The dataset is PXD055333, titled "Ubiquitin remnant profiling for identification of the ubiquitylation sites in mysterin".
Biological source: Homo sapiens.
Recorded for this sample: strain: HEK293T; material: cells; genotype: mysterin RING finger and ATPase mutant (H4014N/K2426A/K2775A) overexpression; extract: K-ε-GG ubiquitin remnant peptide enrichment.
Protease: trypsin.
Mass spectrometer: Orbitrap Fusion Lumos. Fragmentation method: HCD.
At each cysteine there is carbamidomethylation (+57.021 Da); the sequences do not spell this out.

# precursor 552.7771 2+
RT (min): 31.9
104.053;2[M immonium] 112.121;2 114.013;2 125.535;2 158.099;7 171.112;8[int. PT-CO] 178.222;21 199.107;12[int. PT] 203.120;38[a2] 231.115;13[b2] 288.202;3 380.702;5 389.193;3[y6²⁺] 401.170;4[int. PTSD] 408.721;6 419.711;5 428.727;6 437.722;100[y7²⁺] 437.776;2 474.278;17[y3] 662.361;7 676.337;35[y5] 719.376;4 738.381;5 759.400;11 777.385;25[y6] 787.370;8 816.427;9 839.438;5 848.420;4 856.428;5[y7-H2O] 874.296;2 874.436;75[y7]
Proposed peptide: MVPTSDK[GG]GR
Posterior probability: 99%
PTMs: a diglycine remnant of ubiquitin on K7 | Formula: C44H77N15O16S | Monoisotopic mass: 1103.5393 Da | Precursor mass error: +0.3 ppm | Explained intensity: 74% | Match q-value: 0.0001 | Protein's organism: Homo sapiens | Neutral mass: 1103.540 Da | Order taken from the database: M1-V2, S5-D6, K7-R9